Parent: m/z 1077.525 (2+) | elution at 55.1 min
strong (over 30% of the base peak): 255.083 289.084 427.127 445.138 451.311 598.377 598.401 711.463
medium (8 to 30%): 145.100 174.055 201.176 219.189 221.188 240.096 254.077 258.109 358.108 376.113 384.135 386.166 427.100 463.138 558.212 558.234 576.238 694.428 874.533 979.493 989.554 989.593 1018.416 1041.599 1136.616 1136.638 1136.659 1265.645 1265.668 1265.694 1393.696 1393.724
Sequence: [Acetyl]-MDSSLGQQEFDYLFK[iTRAQ8plex] - 0.99
Mods: acetylation on the N-terminus and an iTRAQ 8-plex tag on K15
Calculated monoisotopic mass: 2153.0294 Da
Cleavages seen: 12 of 14
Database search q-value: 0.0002
Measured neutral mass: 2153.035 Da
Order not shown by the fragments: S4-L5, G6-Q7
Fragment annotation:
b1+: 174.06
internal QE-H2O: 240.10
internal QE: 258.11
b2+: 289.08
b3-H2O+: 358.11
b3+: 376.11
internal QQE: 386.17
b4-H2O+: 445.14
y1+: 451.31
b5-H2O+: 558.23
b5+: 576.24
y2+: 598.38
y3+: 711.46
y4+: 874.53
y5+: 989.55
b9+: 1018.42
y6+: 1136.64
y7+: 1265.67
y8+: 1393.72

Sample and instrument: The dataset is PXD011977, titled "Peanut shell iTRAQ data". The material is from Arachis hypogaea. Experimental condition: run type: fraction series; material: shell; extract: high-pH reversed-phase peptide fraction; itraq channels: mixed treatment conditions. Protease for the digest: trypsin. The instrument was TripleTOF 5600.